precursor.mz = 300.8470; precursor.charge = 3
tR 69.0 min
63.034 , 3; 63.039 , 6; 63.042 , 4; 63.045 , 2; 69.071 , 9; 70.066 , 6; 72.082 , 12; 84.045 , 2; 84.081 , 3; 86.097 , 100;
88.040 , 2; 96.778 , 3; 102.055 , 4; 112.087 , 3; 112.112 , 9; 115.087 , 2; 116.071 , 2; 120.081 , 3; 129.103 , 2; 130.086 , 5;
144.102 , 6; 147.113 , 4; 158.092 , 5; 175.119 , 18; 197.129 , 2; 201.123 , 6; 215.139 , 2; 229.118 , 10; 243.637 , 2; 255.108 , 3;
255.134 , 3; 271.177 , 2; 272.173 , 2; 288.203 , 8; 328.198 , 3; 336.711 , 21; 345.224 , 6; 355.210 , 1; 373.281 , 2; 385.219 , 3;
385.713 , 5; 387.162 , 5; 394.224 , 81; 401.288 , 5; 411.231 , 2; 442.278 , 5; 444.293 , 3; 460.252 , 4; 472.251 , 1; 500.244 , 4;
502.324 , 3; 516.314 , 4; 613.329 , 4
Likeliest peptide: IDRDILR
ID confidence: almost certain, 99%
Also possible: n/a
Elemental formula: C38H69N13O12; Calculated monoisotopic mass: 899.5189 Da; Share of listed intensity explained: 70%; Cleavages seen: 6 of 6; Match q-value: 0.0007; Precursor neutral mass: 899.519 Da; Order taken from the database: none
Peak labels: 86.097 -> L/I immonium, 88.040 -> D immonium, 112.087 -> R-NH3 immonium, 158.092 -> y1-NH3, 175.119 -> y1, 201.123 -> a2, 229.118 -> b2, 271.177 -> y2-NH3, 288.203 -> y2, 328.198 -> y5-NH3²⁺, 336.711 -> y5²⁺, 385.219 -> b3, 385.713 -> y6-NH3²⁺, 387.162 -> int DRD, 394.224 -> y6²⁺, 401.288 -> y3, 472.251 -> a4, 500.244 -> b4, 516.314 -> y4, 613.329 -> b5

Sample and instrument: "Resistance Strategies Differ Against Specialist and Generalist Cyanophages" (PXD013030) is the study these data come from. Experimental condition: organism: Synechococcus; treatment: cyanophage infection. Protein digestion was performed with trypsin. MS/MS on Q Exactive, fragmentation by HCD.